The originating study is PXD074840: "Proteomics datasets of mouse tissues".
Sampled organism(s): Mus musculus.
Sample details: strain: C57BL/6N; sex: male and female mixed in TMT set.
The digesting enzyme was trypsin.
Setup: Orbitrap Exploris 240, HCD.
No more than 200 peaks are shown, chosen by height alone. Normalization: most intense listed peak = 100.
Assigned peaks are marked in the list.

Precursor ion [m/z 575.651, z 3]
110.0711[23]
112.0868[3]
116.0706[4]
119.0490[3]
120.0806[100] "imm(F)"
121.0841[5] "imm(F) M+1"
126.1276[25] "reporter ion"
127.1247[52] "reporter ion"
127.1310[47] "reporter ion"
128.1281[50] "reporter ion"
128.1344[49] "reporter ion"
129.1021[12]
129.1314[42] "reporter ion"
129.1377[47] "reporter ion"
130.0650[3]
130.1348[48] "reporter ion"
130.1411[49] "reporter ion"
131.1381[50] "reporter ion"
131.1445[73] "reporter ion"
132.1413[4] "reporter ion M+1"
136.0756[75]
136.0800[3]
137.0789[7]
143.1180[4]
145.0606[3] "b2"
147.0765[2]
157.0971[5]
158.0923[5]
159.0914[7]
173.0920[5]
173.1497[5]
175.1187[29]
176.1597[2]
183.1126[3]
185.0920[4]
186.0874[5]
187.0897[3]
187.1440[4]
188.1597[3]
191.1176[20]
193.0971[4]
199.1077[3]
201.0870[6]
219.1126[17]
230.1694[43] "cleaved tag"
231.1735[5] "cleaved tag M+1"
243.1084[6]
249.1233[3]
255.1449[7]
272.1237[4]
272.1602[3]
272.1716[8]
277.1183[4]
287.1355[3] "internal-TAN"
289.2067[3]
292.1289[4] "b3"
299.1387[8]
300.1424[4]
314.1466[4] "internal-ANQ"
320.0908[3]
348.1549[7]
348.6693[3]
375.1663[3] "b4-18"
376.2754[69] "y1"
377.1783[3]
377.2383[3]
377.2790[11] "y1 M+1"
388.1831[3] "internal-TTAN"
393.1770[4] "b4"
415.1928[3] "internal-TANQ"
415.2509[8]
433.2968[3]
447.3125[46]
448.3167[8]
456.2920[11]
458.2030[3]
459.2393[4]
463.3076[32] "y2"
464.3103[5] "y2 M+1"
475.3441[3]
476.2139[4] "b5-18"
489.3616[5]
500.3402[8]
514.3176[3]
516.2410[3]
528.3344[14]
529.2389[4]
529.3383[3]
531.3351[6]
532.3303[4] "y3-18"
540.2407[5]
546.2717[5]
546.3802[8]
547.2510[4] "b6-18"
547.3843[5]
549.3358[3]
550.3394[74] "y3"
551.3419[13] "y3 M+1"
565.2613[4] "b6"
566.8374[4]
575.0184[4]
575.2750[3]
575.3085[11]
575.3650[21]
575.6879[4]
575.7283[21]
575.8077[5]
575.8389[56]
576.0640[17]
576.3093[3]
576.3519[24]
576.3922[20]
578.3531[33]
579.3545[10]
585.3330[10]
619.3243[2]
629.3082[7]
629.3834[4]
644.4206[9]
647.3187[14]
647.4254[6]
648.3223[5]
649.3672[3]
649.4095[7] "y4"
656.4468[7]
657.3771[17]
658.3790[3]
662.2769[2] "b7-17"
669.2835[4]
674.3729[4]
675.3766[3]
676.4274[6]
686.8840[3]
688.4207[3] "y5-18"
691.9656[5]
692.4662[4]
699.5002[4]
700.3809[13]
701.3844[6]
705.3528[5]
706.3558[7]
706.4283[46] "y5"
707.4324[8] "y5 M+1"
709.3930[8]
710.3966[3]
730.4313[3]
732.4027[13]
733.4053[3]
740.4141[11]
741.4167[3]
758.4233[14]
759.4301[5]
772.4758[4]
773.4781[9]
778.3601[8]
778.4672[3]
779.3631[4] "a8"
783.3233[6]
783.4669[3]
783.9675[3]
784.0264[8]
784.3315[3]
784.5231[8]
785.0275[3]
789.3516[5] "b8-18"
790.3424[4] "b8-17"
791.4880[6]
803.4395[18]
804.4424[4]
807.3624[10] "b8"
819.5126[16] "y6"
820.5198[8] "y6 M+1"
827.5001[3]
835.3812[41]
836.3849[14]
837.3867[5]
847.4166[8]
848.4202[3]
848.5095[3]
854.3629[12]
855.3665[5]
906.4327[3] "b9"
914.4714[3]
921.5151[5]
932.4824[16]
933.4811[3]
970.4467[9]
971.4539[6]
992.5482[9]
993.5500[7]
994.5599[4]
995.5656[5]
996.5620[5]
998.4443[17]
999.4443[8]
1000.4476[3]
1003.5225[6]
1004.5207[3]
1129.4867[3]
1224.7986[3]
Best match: SGFTTANQVLGVSSK[TMT6plex]
How sure: 0.99
Runners-up: nothing close
Modifications: a TMT 6/10/11-plex tag on K15; Elemental formula: C72[13C]4H126N19[15N]O25; Calculated monoisotopic mass: 1723.9308 Da; Intensity explained: 46%; Bond coverage: 11 of 14; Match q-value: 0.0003; Protein's organism: Mus musculus; Residues the ladder does not order: S1-G2, T5-A6, N7-Q8